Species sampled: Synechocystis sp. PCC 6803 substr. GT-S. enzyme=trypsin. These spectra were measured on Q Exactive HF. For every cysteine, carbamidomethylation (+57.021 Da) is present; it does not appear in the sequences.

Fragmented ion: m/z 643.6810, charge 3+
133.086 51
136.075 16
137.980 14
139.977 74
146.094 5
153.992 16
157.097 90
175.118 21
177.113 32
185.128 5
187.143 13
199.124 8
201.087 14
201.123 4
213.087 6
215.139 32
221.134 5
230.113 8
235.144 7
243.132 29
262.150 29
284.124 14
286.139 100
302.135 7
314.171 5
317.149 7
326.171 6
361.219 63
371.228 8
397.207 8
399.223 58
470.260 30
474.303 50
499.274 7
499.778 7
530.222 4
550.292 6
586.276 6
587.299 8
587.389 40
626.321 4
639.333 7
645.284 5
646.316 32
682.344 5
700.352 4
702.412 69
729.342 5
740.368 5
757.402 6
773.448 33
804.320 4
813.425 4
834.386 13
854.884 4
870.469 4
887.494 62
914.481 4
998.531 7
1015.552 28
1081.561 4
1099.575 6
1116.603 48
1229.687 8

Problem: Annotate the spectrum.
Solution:
y1 +R: 175.118
y2 +S: 262.150
y3 +V: 361.219
y4 +I: 474.303
y5 +L: 587.389
y6 +D: 702.412
y7 +A: 773.448
y8 +N: 887.494
y9 +Q: 1015.552
y10 +T: 1116.603
y11 +L: 1229.687
b1 +(carb)-L: 157.097
b2 +E: 286.139
b3 +I: 399.223
b4 +A: 470.260
b6 +ET: 700.352
b8 +LT: 914.481
y8-17: 870.469
y9-17: 998.531
y9-18^2: 499.274
y10-17: 1099.575
y10-17^2: 550.292
y14-17^2: 757.402
b6-18: 682.344
a3: 371.228
int. IA: 185.128
int. TL-28: 187.143
int. AE: 201.087
int. TL: 215.139
int. TQ: 230.113
int. EI: 243.132
int. AET-18: 284.124
int. AET: 302.135
int. EIA: 314.171
y9-18^2 isotope: 499.778

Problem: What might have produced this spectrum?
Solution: (carb)-LEIAETLTQNADLIVSR
Match confidence: good

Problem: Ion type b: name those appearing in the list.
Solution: b1, b2, b3, b4, b6 and b8.